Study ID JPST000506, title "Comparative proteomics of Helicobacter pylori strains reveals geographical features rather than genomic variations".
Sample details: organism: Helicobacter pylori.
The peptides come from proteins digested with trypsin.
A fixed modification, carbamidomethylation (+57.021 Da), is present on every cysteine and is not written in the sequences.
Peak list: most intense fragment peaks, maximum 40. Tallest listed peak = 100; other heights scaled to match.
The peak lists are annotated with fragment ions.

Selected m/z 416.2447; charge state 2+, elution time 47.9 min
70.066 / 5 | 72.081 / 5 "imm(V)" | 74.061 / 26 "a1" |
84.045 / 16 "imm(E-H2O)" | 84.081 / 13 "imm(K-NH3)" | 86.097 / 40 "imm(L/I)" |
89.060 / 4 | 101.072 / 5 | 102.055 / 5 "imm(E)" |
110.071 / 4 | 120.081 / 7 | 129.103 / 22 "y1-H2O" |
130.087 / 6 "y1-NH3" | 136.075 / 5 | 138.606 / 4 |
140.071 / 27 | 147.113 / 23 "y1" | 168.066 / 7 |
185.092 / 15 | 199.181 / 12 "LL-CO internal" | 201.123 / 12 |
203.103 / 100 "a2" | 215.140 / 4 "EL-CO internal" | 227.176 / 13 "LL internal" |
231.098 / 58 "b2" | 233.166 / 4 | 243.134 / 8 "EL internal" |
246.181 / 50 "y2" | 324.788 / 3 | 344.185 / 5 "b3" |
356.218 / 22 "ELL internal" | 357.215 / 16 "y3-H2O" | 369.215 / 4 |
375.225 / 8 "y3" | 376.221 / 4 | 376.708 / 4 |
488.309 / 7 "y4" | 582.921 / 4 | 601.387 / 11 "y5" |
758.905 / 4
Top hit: TELLEVK, probability 99%
Mods: none | Chemical formula: C37H66N8O13 | Monoisotopic mass: 830.4749 Da | Intensity explained: 79% | Backbone bonds with an ion: 5 of 6 | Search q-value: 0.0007 | Neutral mass: 830.475 Da